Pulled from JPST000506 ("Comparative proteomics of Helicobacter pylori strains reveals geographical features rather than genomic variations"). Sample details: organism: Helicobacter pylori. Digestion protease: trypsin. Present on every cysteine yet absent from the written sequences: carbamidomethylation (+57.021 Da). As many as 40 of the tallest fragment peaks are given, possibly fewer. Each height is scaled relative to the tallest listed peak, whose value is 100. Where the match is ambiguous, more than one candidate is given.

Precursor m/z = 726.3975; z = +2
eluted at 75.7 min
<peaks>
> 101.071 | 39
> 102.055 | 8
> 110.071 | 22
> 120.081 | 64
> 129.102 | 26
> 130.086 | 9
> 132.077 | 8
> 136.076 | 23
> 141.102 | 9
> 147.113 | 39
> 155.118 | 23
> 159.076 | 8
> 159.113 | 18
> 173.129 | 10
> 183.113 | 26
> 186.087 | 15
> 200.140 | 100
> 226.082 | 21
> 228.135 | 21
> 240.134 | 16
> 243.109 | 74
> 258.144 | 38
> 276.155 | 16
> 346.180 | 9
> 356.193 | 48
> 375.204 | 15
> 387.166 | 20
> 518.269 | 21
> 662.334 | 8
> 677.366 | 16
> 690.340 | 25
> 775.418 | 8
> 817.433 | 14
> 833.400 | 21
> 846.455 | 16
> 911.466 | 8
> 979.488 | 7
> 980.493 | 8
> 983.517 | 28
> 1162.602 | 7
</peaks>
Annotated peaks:
  147.113 y(1)
  276.155 y(2)
  662.334 y(6)
  775.418 y(7)
  846.455 y(8)
  983.517 y(9)
  243.109 b(2)
  356.193 b(3)
  677.366 b(6)
  129.102 y(1)-H2O
  130.086 y(1)-NH3
  258.144 y(2)-H2O
  226.082 b(2)-NH3
  101.071 immonium Q
  102.055 immonium E
  110.071 immonium H
Top hit: NQLLHAISALDEK (99%)
Molecular formula: C63H106N18O21
Bond coverage: 8 of 12
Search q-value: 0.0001
From protein: Flagellar assembly protein FliH (B0X69_01855, A0A4Y4THZ1)
Neutral mass: 1450.780 Da
Order not fixed by the main ion series: N1-Q2, S8-D11